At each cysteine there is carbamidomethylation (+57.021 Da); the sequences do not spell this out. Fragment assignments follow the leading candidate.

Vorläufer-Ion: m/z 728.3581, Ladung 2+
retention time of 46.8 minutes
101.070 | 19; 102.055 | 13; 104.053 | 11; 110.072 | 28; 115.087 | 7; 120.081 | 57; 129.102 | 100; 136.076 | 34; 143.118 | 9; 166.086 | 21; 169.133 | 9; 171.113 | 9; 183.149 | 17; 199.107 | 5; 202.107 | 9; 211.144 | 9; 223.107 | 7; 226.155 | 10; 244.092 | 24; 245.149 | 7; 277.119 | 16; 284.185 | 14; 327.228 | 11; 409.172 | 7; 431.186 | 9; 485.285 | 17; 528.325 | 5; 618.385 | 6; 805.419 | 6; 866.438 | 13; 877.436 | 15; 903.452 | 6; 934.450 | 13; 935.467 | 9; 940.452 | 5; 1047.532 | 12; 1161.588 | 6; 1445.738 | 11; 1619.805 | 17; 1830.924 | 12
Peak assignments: y1 +F 166.086 | y3 +NE 409.172 | b8 877.436 | b9 +G 934.450 | b10 +I 1047.532 | b11 +N 1161.588 | y2-H2O 277.119 | Q immonium 101.070 | E immonium 102.055 | F immonium 120.081
Proposed sequence: LKGSFSEQGINEF
ID confidence: high, 90%
Calculated monoisotopic mass: 1454.7042 Da
Bond coverage: 5 of 12
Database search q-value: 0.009
Protein match: Protein disulfide-isomerase A6 (Pdia6, Q922R8)
Species: Mus musculus
Observed mass: 1454.702 Da

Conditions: The sample analysed here came from Mus musculus. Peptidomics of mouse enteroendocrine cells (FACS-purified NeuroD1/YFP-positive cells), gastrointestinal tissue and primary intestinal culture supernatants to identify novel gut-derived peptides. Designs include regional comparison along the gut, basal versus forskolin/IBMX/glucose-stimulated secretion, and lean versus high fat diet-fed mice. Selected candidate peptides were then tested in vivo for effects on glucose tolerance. The peptides under study were measured in the absence of a protease digestion step. The instrument was Q Exactive.